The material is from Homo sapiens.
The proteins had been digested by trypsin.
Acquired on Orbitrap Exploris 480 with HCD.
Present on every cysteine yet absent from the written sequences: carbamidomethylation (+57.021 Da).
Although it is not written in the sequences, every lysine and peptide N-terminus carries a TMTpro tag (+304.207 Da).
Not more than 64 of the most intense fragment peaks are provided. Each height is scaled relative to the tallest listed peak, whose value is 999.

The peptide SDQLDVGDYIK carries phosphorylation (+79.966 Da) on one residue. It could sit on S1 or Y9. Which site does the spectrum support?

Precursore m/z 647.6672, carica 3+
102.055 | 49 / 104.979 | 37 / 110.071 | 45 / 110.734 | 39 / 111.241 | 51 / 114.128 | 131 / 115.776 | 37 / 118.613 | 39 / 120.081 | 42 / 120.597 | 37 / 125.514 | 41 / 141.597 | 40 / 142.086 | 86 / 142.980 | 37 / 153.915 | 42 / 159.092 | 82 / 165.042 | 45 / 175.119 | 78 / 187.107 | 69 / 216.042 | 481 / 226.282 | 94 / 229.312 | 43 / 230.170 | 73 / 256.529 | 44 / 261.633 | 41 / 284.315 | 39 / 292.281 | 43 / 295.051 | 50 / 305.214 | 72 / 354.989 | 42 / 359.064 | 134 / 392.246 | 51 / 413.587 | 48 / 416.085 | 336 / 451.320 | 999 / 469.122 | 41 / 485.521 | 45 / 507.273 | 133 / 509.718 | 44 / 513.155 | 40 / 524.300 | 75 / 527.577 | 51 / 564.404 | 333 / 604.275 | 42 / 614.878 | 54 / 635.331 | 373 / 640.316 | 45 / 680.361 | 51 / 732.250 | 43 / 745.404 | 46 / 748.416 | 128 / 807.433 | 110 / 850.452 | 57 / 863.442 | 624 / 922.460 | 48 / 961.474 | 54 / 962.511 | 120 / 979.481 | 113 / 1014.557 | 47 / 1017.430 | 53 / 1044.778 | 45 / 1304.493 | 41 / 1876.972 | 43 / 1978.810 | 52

There is a fit between b2 at 507.273, b3 at 635.331 and b5 at 863.442 and Y9, and none between b2 at 507.273, b3 at 635.331 and b5 at 863.442 and S1. Modification site Y9, peptide SDQLDVGDY[Phospho]IK.

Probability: 0.99
Peak assignments: 451.320 -> y1; 863.442 -> b5; 216.042 -> imm. Y(ph); 635.331 -> b3; 416.085 -> internal-GDY[Phospho]; 564.404 -> y2; 359.064 -> internal-DY[Phospho]; 507.273 -> b2; 748.416 -> b4; 962.511 -> b6; 979.481 -> y5; 807.433 -> y3; 305.214 -> cleaved tag; 961.474 -> y5-H2O; 392.246 -> b1; 922.460 -> y4